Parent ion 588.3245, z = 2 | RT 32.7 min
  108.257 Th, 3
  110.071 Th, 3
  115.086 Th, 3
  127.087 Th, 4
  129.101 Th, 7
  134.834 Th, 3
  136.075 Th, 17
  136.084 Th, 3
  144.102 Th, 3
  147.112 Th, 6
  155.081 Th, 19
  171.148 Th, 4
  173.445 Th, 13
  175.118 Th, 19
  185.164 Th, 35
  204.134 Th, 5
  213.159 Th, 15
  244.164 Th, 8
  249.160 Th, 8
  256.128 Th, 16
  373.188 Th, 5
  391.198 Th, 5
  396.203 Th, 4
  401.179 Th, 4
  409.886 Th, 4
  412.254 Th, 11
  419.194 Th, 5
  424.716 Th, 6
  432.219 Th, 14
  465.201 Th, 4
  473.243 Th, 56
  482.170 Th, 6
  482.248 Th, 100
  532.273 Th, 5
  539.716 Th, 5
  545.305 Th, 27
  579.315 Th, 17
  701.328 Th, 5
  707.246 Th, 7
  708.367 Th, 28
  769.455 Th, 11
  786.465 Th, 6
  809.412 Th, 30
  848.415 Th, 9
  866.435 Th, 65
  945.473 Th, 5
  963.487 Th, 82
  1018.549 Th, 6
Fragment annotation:
- 175.12: y1
- 432.22: y3
- 545.31: y4
- 708.37: y5
- 809.41: y6
- 866.44: y7
- 963.49: y8
- 482.25: y8^2
- 213.16: b2
- 396.20: y6-18^2
- 848.42: y7-18
- 424.72: y7-18^2
- 945.47: y8-18
- 473.24: y8-18^2
- 185.16: a2
- 579.32: p-18^2
- 127.09: int PG-28
- 155.08: int PG
- 256.13: int PGT
- 419.19: int PGTY
- 532.27: int PGTYI
- 136.08: immonium Y
ID: IVPGTYIQER (prob. 99%)
Modified residues: none
Monoisotopic mass: 1174.6346 Da
Matched intensity: 80%
Bonds covered: 7 of 9
Residues the ladder does not order: I1-V2, Q8-E9

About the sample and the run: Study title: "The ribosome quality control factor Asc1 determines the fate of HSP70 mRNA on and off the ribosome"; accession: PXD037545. The sample was sourced from Saccharomyces cerevisiae. Enzymatic digestion was performed using trypsin. Measured on Orbitrap Fusion.